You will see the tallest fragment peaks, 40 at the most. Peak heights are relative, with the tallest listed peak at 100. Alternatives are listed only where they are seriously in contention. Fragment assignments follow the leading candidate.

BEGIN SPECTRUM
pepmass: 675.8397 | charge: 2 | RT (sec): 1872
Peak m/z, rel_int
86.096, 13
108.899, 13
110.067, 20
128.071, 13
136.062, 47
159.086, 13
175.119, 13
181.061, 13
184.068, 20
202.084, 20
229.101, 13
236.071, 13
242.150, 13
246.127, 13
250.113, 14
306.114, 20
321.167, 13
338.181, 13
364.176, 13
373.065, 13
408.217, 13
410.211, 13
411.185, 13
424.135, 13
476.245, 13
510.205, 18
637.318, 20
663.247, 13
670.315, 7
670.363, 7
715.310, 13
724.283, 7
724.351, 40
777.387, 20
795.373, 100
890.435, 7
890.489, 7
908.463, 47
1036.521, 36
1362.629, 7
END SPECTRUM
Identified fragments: Imm-L/I = 86.096, y1 = 175.119, b2-H2O = 184.068, b2 = 202.084, int. LQ = 242.150, y2-NH3 = 321.167, y2 = 338.181, y5 = 637.318, y6 = 724.351, y7-H2O = 777.387, y7 = 795.373, y8-H2O = 890.435, y8 = 908.463, y9 = 1036.521
Peptide candidates:
  NSLQLASANNYR	99%
PTMs: none | Formula: C56H91N19O20 | Calculated mass: 1349.6688 Da | Share of listed intensity explained: 51% | Backbone bonds with an ion: 8 of 11 | Residues the ladder does not order: N1-S2, A8-N10

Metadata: Cleaved with trypsin.